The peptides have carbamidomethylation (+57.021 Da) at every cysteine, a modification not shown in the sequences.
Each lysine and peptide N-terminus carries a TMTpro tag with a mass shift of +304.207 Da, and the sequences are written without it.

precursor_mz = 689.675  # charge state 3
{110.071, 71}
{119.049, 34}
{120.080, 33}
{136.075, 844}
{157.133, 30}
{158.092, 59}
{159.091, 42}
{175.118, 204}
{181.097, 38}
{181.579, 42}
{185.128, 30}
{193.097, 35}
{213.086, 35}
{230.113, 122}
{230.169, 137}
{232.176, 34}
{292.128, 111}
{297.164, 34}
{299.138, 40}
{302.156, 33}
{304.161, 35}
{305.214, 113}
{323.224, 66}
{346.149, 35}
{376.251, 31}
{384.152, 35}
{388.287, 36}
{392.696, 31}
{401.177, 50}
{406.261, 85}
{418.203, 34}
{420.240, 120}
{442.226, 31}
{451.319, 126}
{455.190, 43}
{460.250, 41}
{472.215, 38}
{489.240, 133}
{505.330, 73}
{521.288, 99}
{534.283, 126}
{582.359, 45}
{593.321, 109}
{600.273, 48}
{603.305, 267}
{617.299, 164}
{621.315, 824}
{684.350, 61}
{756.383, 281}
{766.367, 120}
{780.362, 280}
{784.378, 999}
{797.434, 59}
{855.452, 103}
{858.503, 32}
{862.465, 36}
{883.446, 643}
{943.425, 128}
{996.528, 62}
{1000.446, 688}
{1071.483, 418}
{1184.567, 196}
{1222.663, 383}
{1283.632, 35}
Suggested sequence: DNSYVIAGYYQANER
Certainty: secure
Modified residues: only the fixed ones
Intensity explained: 79%
Bond coverage: 14 of 14
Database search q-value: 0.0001
Observed mass: 2066.003 Da
Order not fixed by the main ion series: none
Ions assigned: 136.075 imm(Y), 157.133 internal IA-CO, 158.092 y(1)-NH3, 175.118 y(1), 185.128 internal IA, 292.128 internal YQ, 304.161 y(2), 305.214 cleaved tag, 384.152 internal GYY, 401.177 y(3)-NH3, 418.203 y(3), 420.240 b(1), 455.190 internal YYQ, 472.215 y(7)²⁺, 489.240 y(4), 534.283 b(2), 593.321 a(3), 600.273 y(5)-NH3, 603.305 b(3)-H2O, 617.299 y(5), 621.315 b(3), 756.383 a(4), 766.367 b(4)-H2O, 780.362 y(6), 784.378 b(4), 855.452 a(5), 883.446 b(5), 943.425 y(7), 996.528 b(6), 1000.446 y(8), 1071.483 y(9), 1184.567 y(10), 1283.632 y(11)

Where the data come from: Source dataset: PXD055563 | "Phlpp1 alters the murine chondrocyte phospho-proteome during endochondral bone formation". The sample derives from Mus musculus. Experimental condition: material: chondrocytes; extract: total protein (unenriched); fraction: 10. Protease used: trypsin. Data were collected on Orbitrap Fusion Lumos.